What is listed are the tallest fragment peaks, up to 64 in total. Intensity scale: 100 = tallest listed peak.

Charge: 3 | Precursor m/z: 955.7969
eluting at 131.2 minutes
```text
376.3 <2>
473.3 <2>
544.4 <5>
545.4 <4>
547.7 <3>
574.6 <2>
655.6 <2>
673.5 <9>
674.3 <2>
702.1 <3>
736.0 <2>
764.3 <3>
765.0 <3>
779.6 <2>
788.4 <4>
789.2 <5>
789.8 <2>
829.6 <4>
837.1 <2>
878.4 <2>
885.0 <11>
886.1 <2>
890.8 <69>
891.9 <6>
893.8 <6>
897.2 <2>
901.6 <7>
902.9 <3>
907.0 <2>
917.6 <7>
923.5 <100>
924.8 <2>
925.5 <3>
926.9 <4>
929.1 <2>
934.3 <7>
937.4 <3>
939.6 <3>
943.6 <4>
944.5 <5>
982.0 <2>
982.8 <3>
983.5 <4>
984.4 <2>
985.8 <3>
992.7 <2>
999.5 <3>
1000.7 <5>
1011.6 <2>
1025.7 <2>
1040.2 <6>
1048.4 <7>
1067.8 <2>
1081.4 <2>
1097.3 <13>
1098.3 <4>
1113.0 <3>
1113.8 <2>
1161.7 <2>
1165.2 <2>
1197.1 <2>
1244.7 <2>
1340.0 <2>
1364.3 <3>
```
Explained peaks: 544.4 y3; 673.5 y4; 901.6 y6; 1000.7 y7; 893.8 y12++; 1097.3 b16++; 985.8 y14-H3PO4++; 934.3 b14-H3PO4++; 1048.4 b16-H3PO4++; 923.5 parent-H3PO4+++
Match: (+229.16)-GSAEGS(+79.97)S(+79.97)DEEGK(+229.16)LVIDEPAK(+229.16)
Confidence: 0.65
Other possibilities: (+229.16)-GS(+79.97)AEGS(+79.97)SDEEGK(+229.16)LVIDEPAK(+229.16) 0.20; (+229.16)-GS(+79.97)AEGSS(+79.97)DEEGK(+229.16)LVIDEPAK(+229.16) 0.15
These differ only in where the modification sits.
Source protein: Hepatoma-derived growth factor (Hdgf, P51859)
Location: 127-146
Precursor neutral mass: 2864.369 Da

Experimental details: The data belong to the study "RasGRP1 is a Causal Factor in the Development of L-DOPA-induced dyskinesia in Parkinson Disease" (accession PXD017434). The sample was obtained from Mus musculus. The study asks how striatal RasGRP1 contributes to L-DOPA-induced dyskinesia in a 6-hydroxydopamine lesioned mouse model of Parkinson disease. Striatum from wild type and RasGRP1 knockout mice treated with L-DOPA was analysed by TMT-labelled phosphoproteomics, with both genotypes multiplexed in each plex. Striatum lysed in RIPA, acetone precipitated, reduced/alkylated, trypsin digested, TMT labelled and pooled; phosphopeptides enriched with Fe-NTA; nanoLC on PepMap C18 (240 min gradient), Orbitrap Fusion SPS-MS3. Conditions of this sample: material: striatum; treatment: L-DOPA; extract: phosphopeptide enrichment (Fe-NTA). The proteins had been digested by trypsin. Data were collected with CID fragmentation on Orbitrap Fusion. Expect fragment mass errors of up to 0.5 m/z.